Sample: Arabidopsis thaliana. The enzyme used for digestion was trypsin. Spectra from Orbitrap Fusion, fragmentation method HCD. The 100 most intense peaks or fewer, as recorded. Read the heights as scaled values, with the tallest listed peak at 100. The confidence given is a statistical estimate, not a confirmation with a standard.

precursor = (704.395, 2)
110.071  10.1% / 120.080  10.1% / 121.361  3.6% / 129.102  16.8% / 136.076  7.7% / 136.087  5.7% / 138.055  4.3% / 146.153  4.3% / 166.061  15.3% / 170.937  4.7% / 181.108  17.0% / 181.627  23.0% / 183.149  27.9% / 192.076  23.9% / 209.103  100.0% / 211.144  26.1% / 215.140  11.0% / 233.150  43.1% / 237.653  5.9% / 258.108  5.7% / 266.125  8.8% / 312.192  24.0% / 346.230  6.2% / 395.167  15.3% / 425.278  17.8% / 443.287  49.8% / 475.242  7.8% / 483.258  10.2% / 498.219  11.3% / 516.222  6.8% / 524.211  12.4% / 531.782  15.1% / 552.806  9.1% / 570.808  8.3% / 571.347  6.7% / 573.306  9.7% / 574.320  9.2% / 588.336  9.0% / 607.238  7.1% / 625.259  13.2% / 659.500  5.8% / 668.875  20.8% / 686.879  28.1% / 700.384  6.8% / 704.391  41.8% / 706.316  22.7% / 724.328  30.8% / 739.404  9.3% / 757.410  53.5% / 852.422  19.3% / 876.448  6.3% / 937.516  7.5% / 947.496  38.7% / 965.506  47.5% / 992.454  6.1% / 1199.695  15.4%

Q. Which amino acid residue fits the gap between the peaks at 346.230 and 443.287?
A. Delta = 97.057; match: proline (P) (residue mass 97.053).

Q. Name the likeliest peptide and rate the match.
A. AHGEETVKIPLTL
Assignment confidence: confident, 99%

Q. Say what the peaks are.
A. 110.071 immonium H, 181.108 a2+, 183.149 int(IP-CO), 209.103 b2+, 211.144 int(IP), 215.140 y2-H2O+, 233.150 y2+, 266.125 b3+, 312.192 int(PLT), 346.230 y3+, 395.167 b4+, 425.278 y4-H2O+, 443.287 y4+, 483.258 b9++, 524.211 b5+, 531.782 b10++, 625.259 b6+, 668.875 y12++, 706.316 b7-H2O+, 724.328 b7+, 852.422 b8+, 937.516 a9+, 947.496 b9-H2O+, 965.506 b9+, 1199.695 y11+

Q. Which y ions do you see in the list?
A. y2, y3, y4, y11 and y12.

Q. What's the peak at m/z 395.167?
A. m/z 395.167 represents b4+, namely the first 4 residues (AHGE), charge 1+.

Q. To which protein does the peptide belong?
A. (thale cress) hypothetical protein (AT9943_LOCUS9383, A0A7G2EKA0), residues 128 to 140 (shared; other genes: 2).